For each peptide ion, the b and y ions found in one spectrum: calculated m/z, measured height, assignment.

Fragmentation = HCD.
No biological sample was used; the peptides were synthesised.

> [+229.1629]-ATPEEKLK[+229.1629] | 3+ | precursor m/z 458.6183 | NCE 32
245.184;20 "y2²⁺"
301.207;50 "b1"
309.231;160 "y3²⁺"
373.752;110 "y4²⁺"
376.276;729 "y1"
402.255;360 "b2"
443.248;10 "b6²⁺"
486.800;30 "y6²⁺"
489.360;999 "y2"
499.790;140 "b7²⁺"
617.455;110 "y3"
628.350;400 "b4"
746.497;40 "y4"
757.393;330 "b5"
885.488;30 "b6"

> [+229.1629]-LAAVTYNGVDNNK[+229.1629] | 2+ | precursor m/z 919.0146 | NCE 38
343.254;599 "b1"
376.276;250 "y1"
414.291;689 "b2"
485.328;999 "b3"
490.319;180 "y2"
584.397;539 "b4"
604.362;519 "y3"
685.445;270 "b5"
719.389;220 "y4"
818.457;40 "y5"
848.508;70 "b6"
875.478;190 "y6"
962.551;100 "b7"
989.521;160 "y7"
1019.572;80 "b8"
1118.641;50 "b9"
1152.585;110 "y8"
1253.632;190 "y9"
1352.701;40 "y10"
1423.738;60 "y11"
1494.775;70 "y12"

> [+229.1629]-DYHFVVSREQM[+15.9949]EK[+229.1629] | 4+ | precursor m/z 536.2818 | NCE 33
323.163;999 "b3²⁺"
326.681;10 "y3²⁺"
345.197;529 "b1"
376.276;150 "y1"
396.698;400 "b4²⁺"
446.232;120 "b5²⁺"
495.766;40 "b6²⁺"
497.591;10 "b10³⁺"
505.318;80 "y2"
508.260;739 "b2"
533.282;20 "y6²⁺"
545.622;30 "y11³⁺"
576.798;180 "y7²⁺"
599.977;30 "y12³⁺"
617.333;160 "b8²⁺"
626.332;599 "y8²⁺"
645.319;599 "b3"
652.354;20 "y3"
675.866;549 "y9²⁺"
681.854;20 "b9²⁺"
745.883;10 "b10²⁺"
749.400;240 "y10²⁺"
792.388;30 "b4"

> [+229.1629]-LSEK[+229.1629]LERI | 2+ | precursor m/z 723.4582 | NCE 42
288.203;999 "y2"
343.254;839 "b1"
417.246;210 "y3"
430.286;380 "b2"
458.797;160 "b4²⁺"
515.339;190 "b5²⁺"
530.330;150 "y4"
552.335;120 "y7²⁺"
559.329;410 "b3"
579.860;400 "b6²⁺"
657.911;290 "b7²⁺"
887.588;370 "y5"
916.587;100 "b4"
1103.662;619 "y7"

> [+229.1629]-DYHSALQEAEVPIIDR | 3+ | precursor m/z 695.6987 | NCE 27
175.119;150 "y1"
290.146;40 "y2"
307.187;160 "y5²⁺"
323.163;150 "b3²⁺"
345.197;70 "b1"
356.721;20 "y6²⁺"
366.679;370 "b4²⁺"
402.198;879 "b5²⁺"
458.740;629 "b6²⁺"
508.260;50 "b2"
516.314;30 "y4"
522.769;839 "b7²⁺"
585.312;40 "y10²⁺"
587.291;929 "b8²⁺"
613.367;999 "y5"
622.809;569 "b9²⁺"
645.319;130 "b3"
687.330;849 "b10²⁺"
712.435;250 "y6"
732.351;60 "b4"
736.865;250 "b11²⁺"
785.391;30 "b12²⁺"
803.389;130 "b5"
841.478;270 "y7"
912.515;310 "y8"
916.473;140 "b6"
1041.557;250 "y9"
1044.531;20 "b7"
1169.616;130 "y10"
1282.700;40 "y11"
1353.737;10 "y12"

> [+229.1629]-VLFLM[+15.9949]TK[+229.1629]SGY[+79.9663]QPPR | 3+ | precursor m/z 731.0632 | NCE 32
175.119;330 "y1"
272.172;180 "y2"
329.239;899 "b1"
369.224;949 "y3"
442.323;519 "b2"
497.283;130 "y4"
589.391;420 "b3"
621.316;390 "y8²⁺"
654.412;420 "b7²⁺"
671.840;420 "y9²⁺"
697.928;180 "b8²⁺"
702.475;320 "b4"
797.334;270 "y6"
801.899;130 "y11²⁺"
847.953;310 "b10²⁺"
849.511;100 "b5"
875.433;190 "y12²⁺"
884.366;450 "y7"
911.983;999 "b11²⁺"
931.976;440 "y13²⁺"
960.509;90 "b12²⁺"
1009.035;260 "b13²⁺"

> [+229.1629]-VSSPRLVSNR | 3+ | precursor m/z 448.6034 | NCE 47
175.119;999 "y1"
238.135;80 "y4²⁺"
289.162;90 "y2"
329.239;559 "b1"
376.194;460 "y3"
378.732;500 "b5²⁺"
416.271;679 "b2"
435.274;90 "b6²⁺"
464.770;30 "y8²⁺"
475.262;330 "y4"
484.808;30 "b7²⁺"
503.303;749 "b3"
508.286;100 "y9²⁺"
528.324;30 "b8²⁺"
585.346;40 "b9²⁺"
588.346;410 "y5"
600.355;30 "b4"
1015.564;20 "y9"

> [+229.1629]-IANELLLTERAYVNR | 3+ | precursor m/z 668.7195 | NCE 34
175.119;999 "y1"
343.254;333 "b1"
389.720;666 "y6²⁺"
617.849;333 "y10²⁺"
657.377;999 "b4"
674.391;666 "y11²⁺"
770.461;666 "b5"
831.452;333 "y14²⁺"
883.545;333 "b6"
915.520;333 "b14²⁺"